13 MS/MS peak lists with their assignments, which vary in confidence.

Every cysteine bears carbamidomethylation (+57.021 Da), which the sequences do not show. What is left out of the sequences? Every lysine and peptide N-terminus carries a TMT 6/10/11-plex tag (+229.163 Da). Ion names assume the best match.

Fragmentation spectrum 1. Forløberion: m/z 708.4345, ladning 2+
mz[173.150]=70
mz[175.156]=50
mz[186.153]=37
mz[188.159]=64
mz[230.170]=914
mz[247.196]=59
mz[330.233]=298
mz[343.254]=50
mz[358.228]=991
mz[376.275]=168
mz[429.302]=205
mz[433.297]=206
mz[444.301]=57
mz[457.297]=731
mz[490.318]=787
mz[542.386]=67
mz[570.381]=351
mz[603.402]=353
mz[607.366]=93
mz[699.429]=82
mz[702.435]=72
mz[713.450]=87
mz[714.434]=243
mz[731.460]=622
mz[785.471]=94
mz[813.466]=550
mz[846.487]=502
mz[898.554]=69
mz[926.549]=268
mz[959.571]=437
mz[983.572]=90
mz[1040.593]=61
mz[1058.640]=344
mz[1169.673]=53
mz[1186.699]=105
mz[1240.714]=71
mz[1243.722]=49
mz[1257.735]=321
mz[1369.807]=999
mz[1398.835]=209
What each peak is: 376.275 (y1 +K), 433.297 (y2 +G), 490.318 (y3 +G), 603.402 (y4 +I), 731.460 (y5 +Q), 846.487 (y6 +D), 959.571 (y7 +I), 1058.640 (y8 +V), 358.228 (b1 +Q), 457.297 (b2 +V), 570.381 (b3 +I), 813.466 (b5 +DQ), 926.549 (b6 +I), 983.572 (b7 +G), 1040.593 (b8 +G), 714.434 (y5-NH3), 330.233 (a1), 429.302 (a2), 542.386 (a3), 785.471 (a5), 898.554 (a6), 699.429 (prec-H2O(2+)), 230.170 (intact tag)
Assignment: QVIDQIGGK
Reliability: 0.99
Molecular formula: C57[13C]8H112N14[15N]2O18
Share of listed intensity explained: 78%
Backbone bonds with an ion: 8 of 8

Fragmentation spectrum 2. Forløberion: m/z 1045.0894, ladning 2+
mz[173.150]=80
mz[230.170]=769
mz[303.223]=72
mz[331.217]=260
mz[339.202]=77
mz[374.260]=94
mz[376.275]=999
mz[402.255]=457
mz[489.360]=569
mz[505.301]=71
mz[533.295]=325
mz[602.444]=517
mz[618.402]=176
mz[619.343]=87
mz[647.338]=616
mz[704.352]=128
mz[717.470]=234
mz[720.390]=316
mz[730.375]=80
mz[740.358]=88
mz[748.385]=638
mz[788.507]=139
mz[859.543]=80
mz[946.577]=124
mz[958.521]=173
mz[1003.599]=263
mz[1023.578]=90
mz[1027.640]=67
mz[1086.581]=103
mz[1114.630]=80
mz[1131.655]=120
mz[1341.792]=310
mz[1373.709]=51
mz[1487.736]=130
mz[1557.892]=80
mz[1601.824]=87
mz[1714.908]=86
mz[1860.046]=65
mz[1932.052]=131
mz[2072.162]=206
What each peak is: 376.275 (y1 +K), 489.360 (y2 +I), 602.444 (y3 +I), 717.470 (y4 +D), 788.507 (y5 +A), 859.543 (y6 +A), 946.577 (y7 +S), 1003.599 (y8 +G), 1131.655 (y9 +Q), 1341.792 (y11 +PI), 331.217 (b1 +T), 402.255 (b2 +A), 533.295 (b3 +M), 647.338 (b4 +N), 748.385 (b5 +T), 958.521 (b7 +PI), 1086.581 (b8 +Q), 1487.736 (b13), 1114.630 (y9-NH3), 730.375 (b5-H2O), 303.223 (a1), 374.260 (a2), 505.301 (a3), 619.343 (a4), 720.390 (a5), 339.202 (internal-PIQ), 230.170 (intact tag)
Assignment: TAMNTPIQGSAADIIK
Reliability: 0.99
Molecular formula: C85[13C]8H159N21[15N]2O28S
Share of listed intensity explained: 85%
Backbone bonds with an ion: 14 of 15

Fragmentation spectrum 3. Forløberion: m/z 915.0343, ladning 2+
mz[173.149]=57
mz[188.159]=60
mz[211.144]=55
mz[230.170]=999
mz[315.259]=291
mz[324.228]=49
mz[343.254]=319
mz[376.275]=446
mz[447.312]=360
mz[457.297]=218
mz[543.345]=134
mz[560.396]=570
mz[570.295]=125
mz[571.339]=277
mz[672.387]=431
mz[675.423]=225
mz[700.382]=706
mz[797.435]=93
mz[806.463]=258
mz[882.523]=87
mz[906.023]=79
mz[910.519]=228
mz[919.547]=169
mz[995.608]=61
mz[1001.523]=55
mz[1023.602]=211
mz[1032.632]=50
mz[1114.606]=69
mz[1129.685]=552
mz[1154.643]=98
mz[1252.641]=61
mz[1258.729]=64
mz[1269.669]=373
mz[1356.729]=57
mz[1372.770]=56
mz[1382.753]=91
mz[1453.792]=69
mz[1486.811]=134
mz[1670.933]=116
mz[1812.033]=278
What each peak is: 376.275 (y1 +K), 447.312 (y2 +A), 560.396 (y3 +I), 675.423 (y4 +D), 806.463 (y5 +M), 919.547 (y6 +L), 1032.632 (y7 +L), 1129.685 (y8 +P), 1258.729 (y9 +E), 1372.770 (y10 +N), 1486.811 (y11 +N), 343.254 (b1 +I), 457.297 (b2 +N), 571.339 (b3 +N), 700.382 (b4 +E), 797.435 (b5 +P), 910.519 (b6 +L), 1023.602 (b7 +L), 1154.643 (b8 +M), 1269.669 (b9 +D), 1382.753 (b10 +I), 1453.792 (b11 +A), 1252.641 (b9-NH3), 315.259 (a1), 543.345 (a3), 672.387 (a4), 882.523 (a6), 995.608 (a7), 906.023 (prec-H2O(2+)), 211.144 (internal-PL), 324.228 (internal-PLL), 570.295 (internal-PLLMD), 230.170 (intact tag)
Assignment: INNEPLLMDIAK
Reliability: 0.99
Molecular formula: C76[13C]8H143N17[15N]2O23S
Share of listed intensity explained: 92%
Backbone bonds with an ion: 11 of 11

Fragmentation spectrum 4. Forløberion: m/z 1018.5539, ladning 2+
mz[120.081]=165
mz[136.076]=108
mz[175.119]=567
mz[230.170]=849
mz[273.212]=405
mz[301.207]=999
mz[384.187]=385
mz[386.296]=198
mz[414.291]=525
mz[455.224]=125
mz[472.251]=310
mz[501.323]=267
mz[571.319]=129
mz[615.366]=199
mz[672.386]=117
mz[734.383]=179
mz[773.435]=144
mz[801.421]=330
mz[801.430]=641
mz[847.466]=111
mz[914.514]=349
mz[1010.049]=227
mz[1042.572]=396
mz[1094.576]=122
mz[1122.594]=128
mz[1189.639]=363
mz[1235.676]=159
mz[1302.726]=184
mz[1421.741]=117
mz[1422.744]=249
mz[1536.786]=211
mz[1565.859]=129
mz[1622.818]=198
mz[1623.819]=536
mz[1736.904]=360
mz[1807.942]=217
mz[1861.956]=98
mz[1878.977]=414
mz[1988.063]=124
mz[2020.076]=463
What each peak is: 175.119 (y1 +R), 472.251 (y4 +APE), 571.319 (y5 +V), 734.383 (y6 +Y), 847.466 (y7 +L), 1122.594 (y9 +QF), 1235.676 (y10 +I), 1421.741 (y12 +GE), 1622.818 (y14 +SN), 301.207 (b1 +A), 414.291 (b2 +L), 501.323 (b3 +S), 615.366 (b4 +N), 672.386 (b5 +G), 801.430 (b6 +E), 914.514 (b7 +I), 1042.572 (b8 +Q), 1189.639 (b9 +F), 1302.726 (b10 +L), 384.187 (y3-NH3), 455.224 (y4-NH3), 273.212 (a1), 386.296 (a2), 773.435 (a6), 1010.049 (prec-NH3(2+)), 120.081 (Imm-F), 136.076 (Imm-Y), 230.170 (intact tag)
Assignment: ALSNGEIQFLYVAPER
Reliability: 0.99
Molecular formula: C90[13C]4H147N22[15N]O27
Share of listed intensity explained: 72%
Backbone bonds with an ion: 13 of 15

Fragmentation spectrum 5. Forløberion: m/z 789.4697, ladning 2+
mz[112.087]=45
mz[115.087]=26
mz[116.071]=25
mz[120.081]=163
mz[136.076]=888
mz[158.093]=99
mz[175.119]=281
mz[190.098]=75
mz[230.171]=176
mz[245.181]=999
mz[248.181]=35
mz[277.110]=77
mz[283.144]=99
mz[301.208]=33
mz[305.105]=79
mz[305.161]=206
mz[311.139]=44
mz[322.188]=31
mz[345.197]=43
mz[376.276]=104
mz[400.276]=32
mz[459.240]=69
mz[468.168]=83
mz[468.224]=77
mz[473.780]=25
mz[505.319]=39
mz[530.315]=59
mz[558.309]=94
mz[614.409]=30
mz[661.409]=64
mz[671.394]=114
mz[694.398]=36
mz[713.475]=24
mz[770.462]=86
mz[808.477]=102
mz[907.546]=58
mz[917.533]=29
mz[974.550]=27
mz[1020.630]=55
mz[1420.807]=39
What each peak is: 376.276 (y1 +K), 505.319 (y2 +E), 661.409 (y4 +GV), 808.477 (y5 +F), 907.546 (y6 +V), 1020.630 (y7 +L), 345.197 (b1 +D), 459.240 (b2 +N), 558.309 (b3 +V), 671.394 (b4 +L), 770.462 (b5 +V), 917.533 (b6 +F), 974.550 (b7 +G), 530.315 (a3), 120.081 (Imm-F), 230.171 (intact tag)
Assignment: DNVLVFGVEK
Reliability: 0.99
Molecular formula: C67[13C]8H122N14[15N]2O20
Share of listed intensity explained: 27%
Backbone bonds with an ion: 9 of 9

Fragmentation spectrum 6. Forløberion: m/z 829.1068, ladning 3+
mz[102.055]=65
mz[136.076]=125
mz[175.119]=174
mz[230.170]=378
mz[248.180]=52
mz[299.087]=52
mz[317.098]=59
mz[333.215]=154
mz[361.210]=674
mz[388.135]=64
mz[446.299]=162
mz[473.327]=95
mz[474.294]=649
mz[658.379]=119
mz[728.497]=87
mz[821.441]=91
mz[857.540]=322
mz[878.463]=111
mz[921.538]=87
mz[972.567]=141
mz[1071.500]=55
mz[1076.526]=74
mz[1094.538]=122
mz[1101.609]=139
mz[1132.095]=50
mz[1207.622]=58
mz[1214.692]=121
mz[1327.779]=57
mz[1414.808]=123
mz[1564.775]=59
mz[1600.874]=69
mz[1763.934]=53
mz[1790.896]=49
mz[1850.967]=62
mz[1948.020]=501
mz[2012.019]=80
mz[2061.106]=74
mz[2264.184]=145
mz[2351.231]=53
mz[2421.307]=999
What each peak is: 175.119 (y1 +R), 921.538 (y5), 2012.019 (y15), 361.210 (b1 +M), 474.294 (b2 +I), 658.379 (b4 +PS), 821.441 (b5 +Y), 878.463 (b6 +G), 1094.538 (b8 +ES), 1207.622 (b9 +L), 1564.775 (b12 +IED), 728.497 (y4-CH4SO), 857.540 (y5-CH4SO), 972.567 (y6-CH4SO), 1101.609 (y7-CH4SO), 1214.692 (y8-CH4SO), 1327.779 (y9-CH4SO), 1414.808 (y10-CH4SO), 1600.874 (y12-CH4SO), 1763.934 (y13-CH4SO), 1850.967 (y14-CH4SO), 1948.020 (y15-CH4SO), 2061.106 (y16-CH4SO), 1076.526 (b8-H2O), 333.215 (a1), 446.299 (a2), 102.055 (Imm-E), 136.076 (Imm-Y), 230.170 (intact tag)
Assignment: MIPSYGESLIEDEKLM[+15.9949]R
Reliability: 0.99
Molecular formula: C103[13C]8H183N23[15N]2O34S2
Share of listed intensity explained: 75%
Backbone bonds with an ion: 9 of 16

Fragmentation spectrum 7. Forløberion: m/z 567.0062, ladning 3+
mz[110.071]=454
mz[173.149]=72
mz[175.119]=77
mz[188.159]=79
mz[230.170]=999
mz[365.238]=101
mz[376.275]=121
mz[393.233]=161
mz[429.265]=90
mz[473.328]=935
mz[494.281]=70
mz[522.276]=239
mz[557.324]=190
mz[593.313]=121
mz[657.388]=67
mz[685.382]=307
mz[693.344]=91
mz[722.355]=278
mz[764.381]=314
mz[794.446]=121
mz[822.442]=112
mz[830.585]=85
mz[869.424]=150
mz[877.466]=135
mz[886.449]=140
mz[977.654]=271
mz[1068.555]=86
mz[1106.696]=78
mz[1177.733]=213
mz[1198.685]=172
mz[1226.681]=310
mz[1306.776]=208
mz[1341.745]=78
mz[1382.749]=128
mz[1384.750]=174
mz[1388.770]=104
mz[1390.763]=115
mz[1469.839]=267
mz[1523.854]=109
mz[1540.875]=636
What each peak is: 376.275 (y1 +K), 473.328 (y2 +P), 830.585 (y3 +K), 977.654 (y4 +F), 1106.696 (y5 +E), 1177.733 (y6 +A), 1306.776 (y7 +E), 393.233 (b1 +Y), 522.276 (b2 +E), 593.313 (b3 +A), 722.355 (b4 +E), 869.424 (b5 +F), 1226.681 (b6 +K), 365.238 (a1), 494.281 (a2), 1198.685 (a6), 230.170 (intact tag)
Assignment: YEAEFKPK
Reliability: 0.99
Molecular formula: C72[13C]12H130N13[15N]3O20
Share of listed intensity explained: 53%
Backbone bonds with an ion: 7 of 7

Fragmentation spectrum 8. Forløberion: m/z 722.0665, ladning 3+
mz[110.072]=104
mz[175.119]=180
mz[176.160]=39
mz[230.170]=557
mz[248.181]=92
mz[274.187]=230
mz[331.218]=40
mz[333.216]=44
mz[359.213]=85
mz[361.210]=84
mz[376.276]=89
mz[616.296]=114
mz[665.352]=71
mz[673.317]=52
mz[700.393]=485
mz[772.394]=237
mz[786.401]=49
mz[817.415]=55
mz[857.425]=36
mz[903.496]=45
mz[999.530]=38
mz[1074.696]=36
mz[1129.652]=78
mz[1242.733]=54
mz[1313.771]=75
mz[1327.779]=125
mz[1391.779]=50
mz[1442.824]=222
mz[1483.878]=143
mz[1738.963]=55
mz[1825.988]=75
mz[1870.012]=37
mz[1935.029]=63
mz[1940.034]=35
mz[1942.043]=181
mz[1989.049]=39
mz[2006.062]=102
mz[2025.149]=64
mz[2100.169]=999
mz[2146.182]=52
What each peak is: 175.119 (y1 +R), 274.187 (y2 +V), 772.394 (y7), 1129.652 (y8 +K), 1242.733 (y9 +I), 1313.771 (y10 +A), 1483.878 (y12 +GI), 361.210 (b1 +M), 1391.779 (b9), 1989.049 (b15), 1738.963 (y15-CH4SO), 616.296 (b4-CH4SO), 673.317 (b5-CH4SO), 786.401 (b6-CH4SO), 1327.779 (b9-CH4SO), 1825.988 (b14-CH4SO), 333.216 (a1), 700.393 (prec-CH4SO(3+)), 230.170 (intact tag)
Assignment: MM[+15.9949]GDGIAIKPSQGEVR as its M+1 isotope
Reliability: 0.75
Other contenders: anything else (confidence 0.25)

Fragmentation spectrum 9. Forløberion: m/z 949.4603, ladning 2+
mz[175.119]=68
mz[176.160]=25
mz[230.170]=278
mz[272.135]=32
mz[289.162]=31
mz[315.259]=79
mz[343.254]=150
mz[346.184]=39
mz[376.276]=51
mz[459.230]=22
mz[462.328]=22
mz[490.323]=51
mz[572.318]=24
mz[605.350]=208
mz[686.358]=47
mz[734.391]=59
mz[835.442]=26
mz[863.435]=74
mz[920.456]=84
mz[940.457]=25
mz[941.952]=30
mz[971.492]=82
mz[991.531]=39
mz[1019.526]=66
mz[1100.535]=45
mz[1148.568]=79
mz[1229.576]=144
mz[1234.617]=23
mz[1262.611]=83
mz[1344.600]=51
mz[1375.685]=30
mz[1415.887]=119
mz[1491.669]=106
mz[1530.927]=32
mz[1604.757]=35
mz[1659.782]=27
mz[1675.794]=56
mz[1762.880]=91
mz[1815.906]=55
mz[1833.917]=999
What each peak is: 175.119 (y1 +R), 289.162 (y2 +N), 343.254 (b1 +L), 490.323 (b2 +F), 605.350 (b3 +D), 734.391 (b4 +E), 863.435 (b5 +E), 920.456 (b6 +G), 1019.526 (b7 +V), 1148.568 (b8 +E), 1262.611 (b9 +N), 1375.685 (b10 +I), 272.135 (y2-NH3), 459.230 (y4-CH4SO), 572.318 (y5-CH4SO), 686.358 (y6-CH4SO), 971.492 (y9-CH4SO), 1100.535 (y10-CH4SO), 1229.576 (y11-CH4SO), 1344.600 (y12-CH4SO), 1491.669 (y13-CH4SO), 315.259 (a1), 462.328 (a2), 835.442 (a5), 991.531 (a7), 1234.617 (a9), 940.457 (prec-H2O(2+)), 230.170 (intact tag)
Assignment: LFDEEGVENISM[+15.9949]NR
Reliability: 0.99
Molecular formula: C77[13C]4H129N20[15N]O29S
Share of listed intensity explained: 57%
Backbone bonds with an ion: 12 of 13

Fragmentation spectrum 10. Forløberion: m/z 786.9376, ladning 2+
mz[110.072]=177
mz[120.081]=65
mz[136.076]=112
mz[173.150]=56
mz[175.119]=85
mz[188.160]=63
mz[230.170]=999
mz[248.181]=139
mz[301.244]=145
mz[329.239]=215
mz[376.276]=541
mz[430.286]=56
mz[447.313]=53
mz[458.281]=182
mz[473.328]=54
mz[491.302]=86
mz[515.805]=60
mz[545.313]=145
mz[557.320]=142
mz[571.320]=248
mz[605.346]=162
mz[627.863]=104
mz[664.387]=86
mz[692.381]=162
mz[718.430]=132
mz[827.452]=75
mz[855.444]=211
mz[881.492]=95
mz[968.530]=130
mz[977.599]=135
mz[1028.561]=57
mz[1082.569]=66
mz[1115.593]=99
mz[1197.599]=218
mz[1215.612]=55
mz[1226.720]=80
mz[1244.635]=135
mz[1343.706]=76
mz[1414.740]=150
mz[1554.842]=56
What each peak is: 376.276 (y1 +K), 491.302 (y2 +D), 605.346 (y3 +N), 718.430 (y4 +L), 881.492 (y5 +Y), 1028.561 (y6 +F), 1115.593 (y7 +S), 1244.635 (y8 +E), 329.239 (b1 +V), 458.281 (b2 +E), 545.313 (b3 +S), 692.381 (b4 +F), 855.444 (b5 +Y), 968.530 (b6 +L), 1082.569 (b7 +N), 1197.599 (b8 +D), 301.244 (a1), 430.286 (a2), 664.387 (a4), 827.452 (a5), 120.081 (Imm-F), 136.076 (Imm-Y), 230.170 (intact tag)
Assignment: VESFYLNDK
Reliability: 0.99
Molecular formula: C67[13C]8H115N13[15N]2O21
Share of listed intensity explained: 71%
Backbone bonds with an ion: 8 of 8

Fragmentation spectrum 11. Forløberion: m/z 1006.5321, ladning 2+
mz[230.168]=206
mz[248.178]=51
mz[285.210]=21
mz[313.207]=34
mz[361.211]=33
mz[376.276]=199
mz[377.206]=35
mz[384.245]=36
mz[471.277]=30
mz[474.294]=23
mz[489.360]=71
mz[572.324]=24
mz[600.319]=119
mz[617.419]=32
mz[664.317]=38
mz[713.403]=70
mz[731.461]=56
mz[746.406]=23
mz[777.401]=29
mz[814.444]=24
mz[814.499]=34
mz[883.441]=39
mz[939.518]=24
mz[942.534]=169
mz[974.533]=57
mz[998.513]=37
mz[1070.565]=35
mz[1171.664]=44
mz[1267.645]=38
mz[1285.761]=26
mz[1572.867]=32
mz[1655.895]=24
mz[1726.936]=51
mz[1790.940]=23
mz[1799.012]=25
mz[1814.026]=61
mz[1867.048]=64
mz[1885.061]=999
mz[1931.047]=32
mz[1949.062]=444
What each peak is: 376.276 (y1 +K), 489.360 (y2 +I), 617.419 (y3 +Q), 731.461 (y4 +N), 377.206 (b1 +M[+15.9949]), 664.317 (b4 +ASE), 777.401 (b5 +I), 814.499 (y5-CH4SO), 1171.664 (y8-CH4SO), 384.245 (b2-CH4SO), 471.277 (b3-CH4SO), 600.319 (b4-CH4SO), 713.403 (b5-CH4SO), 1070.565 (b8-CH4SO), 974.533 (prec-CH4SO(2+))
Assignment: M[+15.9949]ASEITQQM[+15.9949]NQIK
Reliability: 0.90
Molecular formula: C78[13C]8H148N20[15N]2O28S2
Share of listed intensity explained: 26%
Backbone bonds with an ion: 7 of 12

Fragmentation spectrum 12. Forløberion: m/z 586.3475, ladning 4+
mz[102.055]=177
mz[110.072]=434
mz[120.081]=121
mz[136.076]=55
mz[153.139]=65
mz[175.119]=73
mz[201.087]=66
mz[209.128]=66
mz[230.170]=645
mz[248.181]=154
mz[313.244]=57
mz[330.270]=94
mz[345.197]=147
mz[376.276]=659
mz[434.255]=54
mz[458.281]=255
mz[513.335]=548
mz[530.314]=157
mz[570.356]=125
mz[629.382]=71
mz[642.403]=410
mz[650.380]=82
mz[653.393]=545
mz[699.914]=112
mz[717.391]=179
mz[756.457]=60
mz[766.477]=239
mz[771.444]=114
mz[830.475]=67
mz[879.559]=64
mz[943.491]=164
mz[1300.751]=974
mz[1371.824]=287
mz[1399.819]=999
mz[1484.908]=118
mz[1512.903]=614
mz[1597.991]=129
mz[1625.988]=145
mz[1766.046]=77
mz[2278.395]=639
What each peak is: 376.276 (y1 +K), 513.335 (y2 +H), 570.356 (y3 +G), 717.391 (y4 +M[+15.9949]), 830.475 (y5 +I), 345.197 (b1 +D), 458.281 (b2 +I), 642.403 (b4 +LA), 771.444 (b5 +E), 943.491 (b7 +GD), 1300.751 (b8 +K), 1399.819 (b9 +V), 1512.903 (b10 +I), 1625.988 (b11 +I), 653.393 (y4-CH4SO), 766.477 (y5-CH4SO), 879.559 (y6-CH4SO), 1766.046 (b13-CH4SO), 1371.824 (a9), 1484.908 (a10), 1597.991 (a11), 201.087 (internal-AE), 530.314 (internal-GDK), 629.382 (internal-GDKV), 102.055 (Imm-E), 110.072 (Imm-H), 230.170 (intact tag)
Assignment: DILAEGDKVIIM[+15.9949]GHK
Reliability: 0.99
Molecular formula: C96[13C]12H183N22[15N]3O29S
Share of listed intensity explained: 84%
Backbone bonds with an ion: 12 of 14

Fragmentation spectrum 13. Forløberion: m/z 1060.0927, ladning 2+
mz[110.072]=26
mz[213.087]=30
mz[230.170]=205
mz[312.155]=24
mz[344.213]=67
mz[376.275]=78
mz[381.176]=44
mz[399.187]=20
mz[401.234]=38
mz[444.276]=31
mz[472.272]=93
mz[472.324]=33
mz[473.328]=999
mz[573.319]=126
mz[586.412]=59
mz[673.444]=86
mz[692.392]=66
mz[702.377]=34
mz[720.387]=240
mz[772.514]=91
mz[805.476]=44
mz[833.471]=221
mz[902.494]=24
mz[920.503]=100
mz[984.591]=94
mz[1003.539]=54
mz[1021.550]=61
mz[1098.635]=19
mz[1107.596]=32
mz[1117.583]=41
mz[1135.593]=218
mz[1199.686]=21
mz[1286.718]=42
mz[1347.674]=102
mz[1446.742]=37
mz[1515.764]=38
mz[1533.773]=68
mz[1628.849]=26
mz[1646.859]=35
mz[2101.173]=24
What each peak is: 376.275 (y1 +K), 473.328 (y2 +P), 586.412 (y3 +I), 673.444 (y4 +S), 772.514 (y5 +V), 984.591 (y7 +PD), 1098.635 (y8 +N), 1199.686 (y9 +T), 1286.718 (y10 +S), 344.213 (b1 +N), 401.234 (b2 +G), 472.272 (b3 +A), 573.319 (b4 +T), 720.387 (b5 +F), 833.471 (b6 +I), 920.503 (b7 +S), 1021.550 (b8 +T), 1135.593 (b9 +N), 1347.674 (b11 +PD), 1446.742 (b12 +V), 1533.773 (b13 +S), 1646.859 (b14 +I), 702.377 (b5-H2O), 902.494 (b7-H2O), 1003.539 (b8-H2O), 1117.583 (b9-H2O), 1515.764 (b13-H2O), 1628.849 (b14-H2O), 444.276 (a3), 692.392 (a5), 805.476 (a6), 1107.596 (a9), 213.087 (internal-PD), 312.155 (internal-PDV), 399.187 (internal-PDVS), 230.170 (intact tag)
Assignment: NGATFISTNPDVSIPK
Reliability: 0.99
Molecular formula: C89[13C]8H157N21[15N]2O29
Share of listed intensity explained: 97%
Backbone bonds with an ion: 14 of 15

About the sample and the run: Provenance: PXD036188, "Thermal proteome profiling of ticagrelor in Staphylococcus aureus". Source organism: Staphylococcus aureus. Two-dimensional thermal proteome profiling (temperature and ticagrelor concentration) was used to find proteins whose stability or abundance changes when Staphylococcus aureus lysate or live cells are exposed to the antiplatelet drug ticagrelor. This was part of a study of drug combinations in Gram-positive bacteria, where ticagrelor synergised with cationic antibiotics. Proteins were cut into peptides with trypsin. The peptides were measured on Q Exactive.